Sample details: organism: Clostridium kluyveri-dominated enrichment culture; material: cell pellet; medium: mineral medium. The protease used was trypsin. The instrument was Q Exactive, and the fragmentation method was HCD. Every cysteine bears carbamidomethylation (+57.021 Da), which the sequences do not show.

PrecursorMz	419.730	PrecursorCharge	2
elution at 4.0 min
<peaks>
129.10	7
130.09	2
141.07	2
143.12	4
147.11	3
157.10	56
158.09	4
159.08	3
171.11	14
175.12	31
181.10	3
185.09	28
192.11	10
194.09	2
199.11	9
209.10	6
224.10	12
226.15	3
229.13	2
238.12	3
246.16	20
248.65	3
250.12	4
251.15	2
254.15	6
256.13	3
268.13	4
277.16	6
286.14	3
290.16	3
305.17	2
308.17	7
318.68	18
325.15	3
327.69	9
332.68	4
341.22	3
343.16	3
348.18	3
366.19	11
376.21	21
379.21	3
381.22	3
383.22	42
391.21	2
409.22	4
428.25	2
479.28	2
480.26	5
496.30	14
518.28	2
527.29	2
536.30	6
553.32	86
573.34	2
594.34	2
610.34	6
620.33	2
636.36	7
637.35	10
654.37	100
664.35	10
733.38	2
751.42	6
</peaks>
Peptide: SPTGLHAR (very high, 99%)
Molecular formula: C35H59N13O11
Calculated mass: 837.4457 Da
Explained intensity: 84%
Bond coverage: 7 of 7
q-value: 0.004
Precursor neutral mass: 837.445 Da
Stretches of unproven order: none
Interpreted peaks:
m/z 175.12: y1
m/z 246.16: y2
m/z 383.22: y3
m/z 496.30: y4
m/z 248.65: y4++
m/z 553.32: y5
m/z 277.16: y5++
m/z 654.37: y6
m/z 327.69: y6++
m/z 751.42: y7
m/z 376.21: y7++
m/z 185.09: b2
m/z 286.14: b3
m/z 343.16: b4
m/z 158.09: y1-NH3
m/z 229.13: y2-NH3
m/z 366.19: y3-NH3
m/z 479.28: y4-NH3
m/z 536.30: y5-NH3
m/z 636.36: y6-H2O
m/z 637.35: y6-NH3
m/z 318.68: y6-H2O++
m/z 268.13: b3-H2O
m/z 325.15: b4-H2O
m/z 157.10: a2
m/z 141.07: int. TG-H2O
m/z 143.12: int. GL-CO
m/z 159.08: int. TG
m/z 171.11: int. GL
m/z 181.10: int. PT-H2O
m/z 199.11: int. PT
m/z 209.10: int. HA
m/z 238.12: int. PTG-H2O
m/z 251.15: int. LH
m/z 256.13: int. PTG
m/z 308.17: int. GLH
m/z 379.21: int. GLHA
m/z 409.22: int. TGLH